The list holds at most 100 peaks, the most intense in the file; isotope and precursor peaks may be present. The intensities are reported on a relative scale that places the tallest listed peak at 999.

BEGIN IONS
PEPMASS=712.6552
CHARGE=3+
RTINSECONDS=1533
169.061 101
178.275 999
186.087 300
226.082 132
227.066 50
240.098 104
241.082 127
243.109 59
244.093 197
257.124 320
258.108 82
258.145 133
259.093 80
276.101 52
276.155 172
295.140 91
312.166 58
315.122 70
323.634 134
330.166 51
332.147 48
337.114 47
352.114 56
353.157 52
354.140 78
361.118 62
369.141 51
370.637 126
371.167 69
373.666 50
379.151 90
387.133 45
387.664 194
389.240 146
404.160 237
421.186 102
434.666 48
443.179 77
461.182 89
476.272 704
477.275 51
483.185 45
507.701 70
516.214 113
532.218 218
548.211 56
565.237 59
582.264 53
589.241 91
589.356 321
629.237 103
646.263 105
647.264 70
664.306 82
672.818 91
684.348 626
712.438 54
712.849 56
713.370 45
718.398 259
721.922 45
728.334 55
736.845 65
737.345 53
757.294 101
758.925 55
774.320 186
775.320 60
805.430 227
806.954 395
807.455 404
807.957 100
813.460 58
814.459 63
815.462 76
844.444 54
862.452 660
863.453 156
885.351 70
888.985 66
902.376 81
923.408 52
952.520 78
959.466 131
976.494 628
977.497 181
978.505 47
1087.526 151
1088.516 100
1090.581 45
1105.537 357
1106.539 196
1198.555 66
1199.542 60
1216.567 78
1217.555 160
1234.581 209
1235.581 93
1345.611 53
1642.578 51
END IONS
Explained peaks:
- 276.155: y2
- 389.240: y3
- 476.272: y4
- 589.356: y5
- 718.398: y6
- 805.430: y7
- 862.452: y8
- 976.494: y9
- 1105.537: y10
- 1234.581: y11
- 186.087: b2
- 257.124: b3
- 404.160: b4
- 532.218: b5
- 646.263: b6
- 774.320: b7
- 902.376: b8
- 258.145: y2-H2O
- 844.444: y8-H2O
- 959.466: y9-NH3
- 1087.526: y10-H2O
- 1088.516: y10-NH3
- 1216.567: y11-H2O
- 1217.555: y11-NH3
- 1345.611: y12-NH3
- 672.818: y12-H2O++
- 736.845: y13-H2O++
- 169.061: b2-NH3
- 240.098: b3-NH3
- 387.133: b4-NH3
- 582.264: b6-CH4SO
- 629.237: b6-NH3
- 757.294: b7-NH3
- 885.351: b8-NH3
- 226.082: EN-H2O internal
- 241.082: EE-H2O internal
- 243.109: QN internal
- 244.093: EN internal
- 258.108: QE internal
- 259.093: EE internal
- 276.101: M[+15.9949]Q internal
- 330.166: SEI internal
- 371.167: QNQ internal
- 461.182: NAM[+15.9949]Q internal
- 477.275: y4 isotope
- 647.264: b6 isotope
- 737.345: y13-H2O++ isotope
- 775.320: b7 isotope
- 863.453: y8 isotope
- 977.497: y9 isotope
- 978.505: y9 2nd isotope
- 1106.539: y10 isotope
- 1235.581: y11 isotope
Interpretation: ANAM[+15.9949]QNQQEENGSEISIEK, 99%
Molecular formula: C84H138N26O37S
Calculated mass: 2134.9437 Da
Bonds covered: 16 of 18
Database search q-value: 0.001
Protein's organism: Saccharomyces cerevisiae
Measured neutral mass: 2134.944 Da
Order not shown by the fragments: A1-N2, E18-K19

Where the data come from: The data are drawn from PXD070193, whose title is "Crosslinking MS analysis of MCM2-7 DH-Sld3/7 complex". Sample source (organism): Saccharomyces cerevisiae. Recorded for this sample: run type: fraction series; material: purified MCM2-7 double hexamer-Sld3/Sld7 protein complex; treatment: BS3 crosslinking; dose: 5 mM BS3; extract: tryptic peptides, size exclusion enriched crosslinked peptides; fraction: SEC fraction 10. Digestion: trypsin. Instrument for these spectra: Orbitrap Fusion Lumos.